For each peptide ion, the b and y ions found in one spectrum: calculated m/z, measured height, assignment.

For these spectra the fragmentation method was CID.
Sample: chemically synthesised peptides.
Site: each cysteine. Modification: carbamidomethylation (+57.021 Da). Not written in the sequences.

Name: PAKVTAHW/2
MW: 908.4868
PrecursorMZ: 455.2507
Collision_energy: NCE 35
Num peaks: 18
169.097 160 b_2
205.097 609 y_1
249.158 10 b_5 2+
257.624 20 y_4 2+
297.192 180 b_3
342.156 200 y_2
353.206 999 b_7 2+
371.206 320 y_6 2+
396.261 310 b_4
406.724 190 y_7 2+
413.193 110 y_3
497.308 60 b_5
514.241 360 y_4
568.345 100 b_6
613.309 500 y_5
705.404 769 b_7
741.404 380 y_6
812.441 120 y_7

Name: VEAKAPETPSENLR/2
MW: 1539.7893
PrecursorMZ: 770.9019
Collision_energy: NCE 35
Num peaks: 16
229.118 20 b_2
300.155 30 b_3
428.250 110 b_4
473.235 10 y_8 2+
499.287 240 b_5
521.762 10 y_9 2+
557.280 30 y_10 2+
621.328 90 y_11 2+
656.846 390 y_12 2+
715.373 90 y_6
725.383 30 b_7
816.421 70 y_7
826.430 30 b_8
945.464 20 y_8
1042.516 999 y_9
1113.553 320 y_10

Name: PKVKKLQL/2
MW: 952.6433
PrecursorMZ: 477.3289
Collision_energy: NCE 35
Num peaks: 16
226.155 440 b_2
227.163 50 b_4 2+
260.160 50 y_2
325.223 280 b_3
347.752 20 b_6 2+
373.245 60 y_3
411.782 430 b_7 2+
428.803 480 y_7 2+
453.318 120 b_4
501.340 200 y_4
581.413 100 b_5
629.434 370 y_5
694.497 150 b_6
728.503 999 y_6
822.556 20 b_7
856.598 70 y_7

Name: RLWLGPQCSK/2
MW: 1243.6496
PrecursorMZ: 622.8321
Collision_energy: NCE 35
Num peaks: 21
234.145 110 y_2
270.192 50 b_2
313.692 10 b_5 2+
362.219 20 b_6 2+
394.175 410 y_3
395.200 60 y_7 2+
426.248 60 b_7 2+
456.272 310 b_3
506.263 90 b_8 2+
522.234 40 y_4
549.779 30 b_9 2+
569.356 999 b_4
626.377 190 b_5
676.308 779 y_6
723.430 70 b_6
789.392 300 y_7
851.489 829 b_7
975.472 150 y_8
1011.519 400 b_8
1088.556 120 y_9
1098.551 390 b_9

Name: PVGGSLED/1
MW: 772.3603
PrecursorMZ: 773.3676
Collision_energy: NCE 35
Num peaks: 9
254.150 40 b_3
311.171 100 b_4
376.171 40 y_3
398.203 180 b_5
463.203 20 y_4
511.287 320 b_6
577.246 380 y_6
640.330 999 b_7
676.315 90 y_7

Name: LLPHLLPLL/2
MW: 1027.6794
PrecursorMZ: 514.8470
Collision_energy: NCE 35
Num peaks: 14
227.175 100 b_2
245.186 30 y_2
324.228 10 b_3
342.239 769 y_3
392.758 260 b_7 2+
401.763 40 y_7 2+
449.300 579 b_8 2+
455.323 60 y_4
461.287 50 b_4
574.371 70 b_5
687.455 999 b_6
784.508 80 b_7
802.519 410 y_7
897.592 300 b_8

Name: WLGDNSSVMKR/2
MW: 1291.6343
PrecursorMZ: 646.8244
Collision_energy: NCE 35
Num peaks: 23
300.171 120 b_2
303.214 50 y_2
310.681 10 y_5 2+
357.192 20 b_3
411.219 110 y_7 2+
434.254 110 y_3
468.732 50 y_8 2+
472.219 140 b_4
497.243 529 y_9 2+
533.323 70 y_4
553.785 350 y_10 2+
559.769 20 b_10 2+
586.262 30 b_5
620.355 140 y_5
673.294 10 b_6
707.387 140 y_6
821.430 370 y_7
859.394 10 b_8
936.457 80 y_8
990.435 20 b_9
993.478 999 y_9
1106.562 60 y_10
1118.530 100 b_10

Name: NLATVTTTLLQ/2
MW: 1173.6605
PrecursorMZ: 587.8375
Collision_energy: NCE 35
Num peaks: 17
228.134 64 b_2
260.160 53 y_2
299.171 96 b_3
373.245 32 y_3
400.219 117 b_4
474.292 138 y_4
499.287 999 b_5
575.340 244 y_5
600.335 351 b_6
676.388 818 y_6
701.383 64 b_7
775.456 53 y_7
802.430 53 b_8
876.504 64 y_8
915.515 170 b_9
947.541 43 y_9
1028.599 489 b_10